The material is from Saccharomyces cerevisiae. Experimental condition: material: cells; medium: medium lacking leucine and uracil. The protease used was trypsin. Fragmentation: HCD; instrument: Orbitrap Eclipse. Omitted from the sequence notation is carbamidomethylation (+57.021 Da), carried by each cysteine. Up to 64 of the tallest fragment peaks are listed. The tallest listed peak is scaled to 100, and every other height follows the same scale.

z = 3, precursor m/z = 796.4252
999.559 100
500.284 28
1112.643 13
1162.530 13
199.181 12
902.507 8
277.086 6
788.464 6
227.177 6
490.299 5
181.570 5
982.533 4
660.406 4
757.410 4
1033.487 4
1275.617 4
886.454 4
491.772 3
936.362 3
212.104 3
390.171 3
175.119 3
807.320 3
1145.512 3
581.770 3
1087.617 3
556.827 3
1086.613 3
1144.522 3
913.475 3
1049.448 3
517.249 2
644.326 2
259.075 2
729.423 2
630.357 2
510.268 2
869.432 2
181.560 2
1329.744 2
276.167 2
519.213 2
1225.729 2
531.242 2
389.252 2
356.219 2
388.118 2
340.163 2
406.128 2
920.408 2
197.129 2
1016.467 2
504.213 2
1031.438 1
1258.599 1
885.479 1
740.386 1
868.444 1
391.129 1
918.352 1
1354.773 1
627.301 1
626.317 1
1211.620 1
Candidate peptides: {"LIESSNLEM(+15.99)EIIPNQK(+42.01)TITR": "99%"}
Calculated monoisotopic mass: 2386.2414 Da
Cleavages seen: 16 of 19
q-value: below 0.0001
Protein match: UTP--glucose-1-phosphate uridylyltransferase (UGP1, P32861)
Position in protein: 331-350
Precursor neutral mass: 2386.254 Da
Order not fixed by the main ion series: S4-N6
Explained peaks:
999.559 100 "y(8)"
500.284 28 "y(8) 2+"
1112.643 13 "y(9)"
1162.530 13 "b(10)"
199.181 12 "a(2)"
902.507 8 "y(7)"
277.086 6 "internal-EM(+15.99)"
788.464 6 "y(6)"
227.177 6 "b(2)"
490.299 5 "y(4)"
181.570 5 "?"
982.533 4 "y(8)-NH3"
660.406 4 "y(5)"
757.410 4 "b(7)"
1033.487 4 "b(9)"
1275.617 4 "b(11)"
886.454 4 "b(8)"
491.772 3 "y(8)-NH3 2+"
936.362 3 "?"
212.104 3 "internal-PN"
390.171 3 "internal-LEM(+15.99)"
175.119 3 "y(1)"
807.320 3 "?"
1145.512 3 "b(10)-NH3"
581.770 3 "?"
1087.617 3 "?"
556.827 3 "y(9) 2+"
1086.613 3 "?"
1144.522 3 "b(10)-H2O"
913.475 3 "?"
1049.448 3 "?"
517.249 2 "?"
644.326 2 "b(6)"
259.075 2 "internal-EM(+15.99)-H2O"
729.423 2 "?"
630.357 2 "?"
510.268 2 "internal-PNQK(+42.01)"
869.432 2 "b(8)-NH3"
181.560 2 "?"
1329.744 2 "?"
276.167 2 "y(2)"
519.213 2 "internal-LEM(+15.99)E"
1225.729 2 "y(10)"
531.242 2 "?"
389.252 2 "y(3)"
356.219 2 "b(3)"
388.118 2 "internal-EM(+15.99)E-H2O"
340.163 2 "internal-PNQ"
406.128 2 "internal-EM(+15.99)E"
920.408 2 "?"
197.129 2 "?"
1016.467 2 "b(9)-NH3"
504.213 2 "internal-NLEM(+15.99)"
1031.438 1 "?"
1258.599 1 "b(11)-NH3"
885.479 1 "y(7)-NH3"
740.386 1 "b(7)-NH3"
868.444 1 "b(8)-H2O"
391.129 1 "?"
918.352 1 "?"
1354.773 1 "y(11)"
627.301 1 "b(6)-NH3"
626.317 1 "b(6)-H2O"
1211.620 1 "b(11)-CH4SO"